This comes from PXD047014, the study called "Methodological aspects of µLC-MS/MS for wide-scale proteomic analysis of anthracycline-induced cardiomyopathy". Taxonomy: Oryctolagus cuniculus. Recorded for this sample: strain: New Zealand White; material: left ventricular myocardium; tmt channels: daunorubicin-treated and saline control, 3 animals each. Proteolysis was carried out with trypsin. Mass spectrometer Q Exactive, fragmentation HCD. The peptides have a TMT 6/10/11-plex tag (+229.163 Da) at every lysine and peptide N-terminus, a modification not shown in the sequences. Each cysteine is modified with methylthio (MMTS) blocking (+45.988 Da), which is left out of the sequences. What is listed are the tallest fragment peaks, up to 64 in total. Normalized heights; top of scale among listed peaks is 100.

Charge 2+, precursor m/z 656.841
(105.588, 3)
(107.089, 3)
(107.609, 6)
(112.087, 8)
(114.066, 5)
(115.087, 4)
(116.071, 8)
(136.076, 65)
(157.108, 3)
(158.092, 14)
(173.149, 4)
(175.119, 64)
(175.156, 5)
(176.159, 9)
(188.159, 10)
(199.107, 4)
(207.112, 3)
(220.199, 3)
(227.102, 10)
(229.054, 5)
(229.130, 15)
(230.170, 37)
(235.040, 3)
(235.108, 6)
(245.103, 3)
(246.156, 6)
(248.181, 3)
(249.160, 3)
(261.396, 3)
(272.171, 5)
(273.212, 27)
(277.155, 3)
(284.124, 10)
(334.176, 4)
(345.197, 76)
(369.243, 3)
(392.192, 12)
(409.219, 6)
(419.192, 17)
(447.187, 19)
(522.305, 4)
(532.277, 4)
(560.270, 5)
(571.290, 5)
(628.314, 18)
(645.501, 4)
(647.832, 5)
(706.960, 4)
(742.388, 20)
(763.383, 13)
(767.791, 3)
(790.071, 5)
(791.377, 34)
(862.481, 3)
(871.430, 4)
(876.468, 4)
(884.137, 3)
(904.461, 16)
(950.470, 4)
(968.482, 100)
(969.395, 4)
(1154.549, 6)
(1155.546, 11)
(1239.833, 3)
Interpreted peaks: immonium R-NH3 112.087; immonium Y 136.076; y1-H2O 157.108; y1-NH3 158.092; y1 175.119; int. PE-CO 199.107; int. YA-CO 207.112; int. PE 227.102; y2-NH3 229.130; cleaved tag 230.170; int. YA 235.108; y2 246.156; int. YI-CO 249.160; int. YI 277.155; int. PEG 284.124; int. GYI 334.176; b1 345.197; y3-NH3 392.192; y3 409.219; int. PEGY 447.187; y4 522.305; int. PEGYI 560.270; b3 571.290; b4 628.314; precursor-H2O++ 647.832; y6 742.388; a5 763.383; b5 791.377; y7 871.430; a6 876.468; b6 904.461; y8-H2O 950.470; y8 968.482
Best match: DPEGYIYAR
Chance of being right: 0.99
Alternative assignments: n/a
PTMs: only the fixed ones
Formula: C57[13C]4H90N13[15N]O18
Precursor neutral mass: 1311.667 Da
Residues whose order the peaks leave open: none